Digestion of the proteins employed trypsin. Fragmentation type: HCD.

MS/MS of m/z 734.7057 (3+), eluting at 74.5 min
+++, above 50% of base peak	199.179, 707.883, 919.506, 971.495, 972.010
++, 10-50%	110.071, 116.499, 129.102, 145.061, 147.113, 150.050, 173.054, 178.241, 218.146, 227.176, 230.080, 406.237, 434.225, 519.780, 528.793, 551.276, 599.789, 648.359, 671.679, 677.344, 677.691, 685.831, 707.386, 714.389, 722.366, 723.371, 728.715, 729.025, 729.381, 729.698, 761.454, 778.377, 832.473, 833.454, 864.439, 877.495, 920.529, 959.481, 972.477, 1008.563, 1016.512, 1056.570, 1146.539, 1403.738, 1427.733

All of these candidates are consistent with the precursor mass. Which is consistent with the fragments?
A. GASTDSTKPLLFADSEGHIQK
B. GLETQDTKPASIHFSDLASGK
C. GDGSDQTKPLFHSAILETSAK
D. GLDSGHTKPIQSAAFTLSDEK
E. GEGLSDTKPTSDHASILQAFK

C fits best. Totals of matched b and y ions: 1 for A, 4 for B, 14 for C, 2 for D and 2 for E.

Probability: 99%
Explained peaks: 147.11 (y1), 218.15 (y2), 406.24 (y4), 648.36 (y6), 761.45 (y7), 832.47 (y8), 919.51 (y9), 1056.57 (y10), 528.79 (y10^2), 707.39 (y13^2), 173.05 (b2), 230.08 (b3), 1146.54 (b11), 685.83 (b13^2), 129.10 (y1-H2O), 519.78 (y10-H2O^2), 145.06 (a2), 728.72 (precursor-H2O^3), 729.03 (precursor-NH3^3), 110.07 (imm H), 707.88 (y13^2+i)